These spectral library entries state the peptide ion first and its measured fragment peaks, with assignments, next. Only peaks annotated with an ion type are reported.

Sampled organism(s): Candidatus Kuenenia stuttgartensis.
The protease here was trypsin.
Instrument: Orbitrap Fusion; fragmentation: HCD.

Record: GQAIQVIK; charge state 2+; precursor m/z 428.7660
129.103 [321] y1-H2O+
130.087 [241] y1-NH3+
147.114 [493] y1+
157.135 [115] int. AI-CO
158.093 [55] a2+
169.062 [785] b2-NH3+
185.130 [140] int. AI
185.166 [74] int. VI-CO
186.088 [866] b2+
200.141 [104] int. QV-CO
213.161 [47] int. VI
228.136 [168] int. QV
240.099 [93] b3-NH3+
242.151 [247] int. IQ
257.126 [186] b3+
260.198 [354] y2+
313.189 [999] int. QAI
341.220 [275] int. IQV
359.267 [318] y3+
412.258 [536] int. AIQV
469.316 [126] y4-H2O+
470.300 [242] y4-NH3+
487.326 [357] y4+
600.411 [369] y5+
671.449 [839] y6+
782.481 [170] y7-NH3+
Estimated confidence: high, 99%

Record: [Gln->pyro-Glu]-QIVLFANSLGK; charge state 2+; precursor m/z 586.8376
120.081 [162] imm. F
185.166 [83] int. IV-CO
186.088 [65] int. AN
197.130 [77] a2+
204.135 [143] y2+
207.114 [69] b2-H2O+
213.161 [49] int. IV
273.121 [48] int. ANS
296.198 [113] a3+
317.220 [77] y3+
324.193 [456] b3+
404.252 [121] y4+
409.283 [105] a4+
437.278 [190] b4+
518.296 [147] y5+
589.333 [741] y6+
736.402 [999] y7+
849.487 [292] y8+
Estimated confidence: high, 99%